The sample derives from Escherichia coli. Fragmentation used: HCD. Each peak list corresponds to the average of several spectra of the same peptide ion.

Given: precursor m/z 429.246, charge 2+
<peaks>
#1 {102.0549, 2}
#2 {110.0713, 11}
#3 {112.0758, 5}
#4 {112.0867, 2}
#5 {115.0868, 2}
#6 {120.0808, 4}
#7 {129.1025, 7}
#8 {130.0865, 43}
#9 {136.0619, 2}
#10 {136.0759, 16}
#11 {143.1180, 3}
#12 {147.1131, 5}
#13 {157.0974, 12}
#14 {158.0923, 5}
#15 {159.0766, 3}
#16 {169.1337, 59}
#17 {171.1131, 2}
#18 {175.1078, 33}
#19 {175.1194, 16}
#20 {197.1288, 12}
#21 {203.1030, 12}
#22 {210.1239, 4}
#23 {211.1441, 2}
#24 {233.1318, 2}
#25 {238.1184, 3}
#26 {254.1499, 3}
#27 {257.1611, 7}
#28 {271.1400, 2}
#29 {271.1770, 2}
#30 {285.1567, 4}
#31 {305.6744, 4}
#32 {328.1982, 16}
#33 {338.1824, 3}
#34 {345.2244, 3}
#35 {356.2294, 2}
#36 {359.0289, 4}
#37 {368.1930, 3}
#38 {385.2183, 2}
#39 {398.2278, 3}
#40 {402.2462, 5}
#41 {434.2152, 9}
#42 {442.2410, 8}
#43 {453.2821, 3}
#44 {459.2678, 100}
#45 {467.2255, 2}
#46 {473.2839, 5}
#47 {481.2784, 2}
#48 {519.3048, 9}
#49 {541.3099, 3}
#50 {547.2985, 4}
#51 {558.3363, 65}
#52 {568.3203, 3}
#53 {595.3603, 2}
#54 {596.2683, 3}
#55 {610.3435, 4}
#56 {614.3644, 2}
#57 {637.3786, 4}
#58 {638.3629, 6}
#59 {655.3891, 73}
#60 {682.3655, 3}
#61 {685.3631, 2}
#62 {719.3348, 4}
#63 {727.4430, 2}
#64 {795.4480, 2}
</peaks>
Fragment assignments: 112.0867 is imm. R-17, 129.1025 is VG-28 internal, 143.1180 is GI-28 internal, 157.0974 is VG internal, 158.0923 is y1-17, 169.1337 is PV-28 internal, 171.1131 is GI internal, 175.1078 is a2, 175.1194 is y1, 197.1288 is PV internal, 203.1030 is b2, 254.1499 is PVG internal, 271.1400 is VGGG internal, 271.1770 is y2-17, 285.1567 is GGGI internal, 328.1982 is y7^2+, 345.2244 is y3, 368.1930 is PVGGG internal, 385.2183 is y4-17, 402.2462 is y4, 442.2410 is y5-17, 459.2678 is y5, 481.2784 is PVGGGI internal, 541.3099 is y6-17, 558.3363 is y6, 638.3629 is y7-17, 655.3891 is y7
Candidate peptides:
  TTPVGGGIR (secure, 99%)
Modifications: none
Calculated mass: 856.4767 Da
Matched intensity: 71%
Bond coverage: 6 of 8
Order taken from the database: G7-I8